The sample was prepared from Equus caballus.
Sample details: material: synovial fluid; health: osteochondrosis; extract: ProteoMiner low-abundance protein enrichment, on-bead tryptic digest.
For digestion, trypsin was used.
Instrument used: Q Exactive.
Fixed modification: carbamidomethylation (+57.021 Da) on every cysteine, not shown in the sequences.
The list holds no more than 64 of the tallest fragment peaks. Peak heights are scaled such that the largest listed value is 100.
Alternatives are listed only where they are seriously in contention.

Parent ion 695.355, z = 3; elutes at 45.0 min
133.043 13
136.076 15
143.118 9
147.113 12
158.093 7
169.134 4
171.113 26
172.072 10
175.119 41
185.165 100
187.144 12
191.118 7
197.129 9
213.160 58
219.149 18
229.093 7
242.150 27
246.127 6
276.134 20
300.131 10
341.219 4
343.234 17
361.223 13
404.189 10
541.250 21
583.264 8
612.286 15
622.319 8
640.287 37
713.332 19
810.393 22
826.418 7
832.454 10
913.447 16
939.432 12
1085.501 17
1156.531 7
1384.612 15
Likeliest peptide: LVLGAFVGGNAGDSLTAHNDR
Match confidence: 99%
Chemical formula: C89H142N28O30
Cleavages seen: 11 of 20
Order taken from the database: L1-V2, L3-V7, G8-N10, G12-D13, N19-D20
Marked peaks: 143.118: internal-LG-CO, 158.093: y1-NH3, 171.113: internal-LG, 172.072: internal-GN, 175.119: y1, 185.165: a2, 213.160: b2, 229.093: internal-GGN, 242.150: internal-LGA, 276.134: internal-GAF, 300.131: internal-GGNA, 341.219: internal-VLGA, 404.189: y3, 541.250: y4, 612.286: y5, 713.332: y6, 826.418: y7, 913.447: y8, 1085.501: y10, 1156.531: y11, 1384.612: y14
Probable second peptide in the scan: LVECLEGNCAEGLGMNYR [z=3] - 583.264: y4, 640.287: y5, 810.393: y7, 939.432: y8